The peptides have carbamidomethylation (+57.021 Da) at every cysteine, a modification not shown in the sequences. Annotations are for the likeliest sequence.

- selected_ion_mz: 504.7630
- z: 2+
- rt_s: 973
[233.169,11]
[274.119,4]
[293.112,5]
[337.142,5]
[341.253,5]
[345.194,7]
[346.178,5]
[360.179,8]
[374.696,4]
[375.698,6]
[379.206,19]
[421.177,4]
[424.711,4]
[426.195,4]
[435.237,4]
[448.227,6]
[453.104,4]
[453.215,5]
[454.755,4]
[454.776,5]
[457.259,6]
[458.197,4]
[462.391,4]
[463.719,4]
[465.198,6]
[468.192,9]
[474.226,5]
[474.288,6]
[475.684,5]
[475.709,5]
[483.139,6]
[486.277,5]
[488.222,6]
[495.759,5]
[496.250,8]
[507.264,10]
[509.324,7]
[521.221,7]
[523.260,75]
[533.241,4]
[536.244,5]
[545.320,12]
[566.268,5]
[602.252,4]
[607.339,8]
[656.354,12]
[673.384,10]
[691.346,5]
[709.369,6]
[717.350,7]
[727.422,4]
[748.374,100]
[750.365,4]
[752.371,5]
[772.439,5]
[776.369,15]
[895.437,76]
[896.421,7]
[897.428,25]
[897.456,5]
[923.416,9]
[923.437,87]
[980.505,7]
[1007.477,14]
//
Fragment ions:
m/z 233.17: a2+
m/z 274.12: internal FGS(-18.01)
m/z 346.18: y7++
m/z 374.70: y8++
m/z 379.21: y3+
m/z 448.23: y9++
m/z 486.28: b5+
m/z 495.76: prec-H2O++
m/z 496.25: prec-NH3++
m/z 523.26: y5+
m/z 691.35: y7+
m/z 748.37: y8+
m/z 895.44: y9+
Best candidate: IFGS(-18.01)VGSGFR
Est. probability: 0.75
Other candidates: IFGSVGS(-18.01)GFR, 0.10
The fragments leave the site open.
Protein match: TonB-dependent receptor (Amuc_1684, B2UM58)
Position in protein: 442-451
Species: Akkermansia muciniphila

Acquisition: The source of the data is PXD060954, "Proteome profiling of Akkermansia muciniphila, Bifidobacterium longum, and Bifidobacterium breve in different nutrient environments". The origin of the sample is Akkermansia muciniphila ATCC BAA-835. The sample: strain: ATCC BAA-835; treatment: monoculture; medium: BHI base medium; material: cell pellet; time: 24 h. enzyme=trypsin. Mass spectrometer used: timsTOF Pro.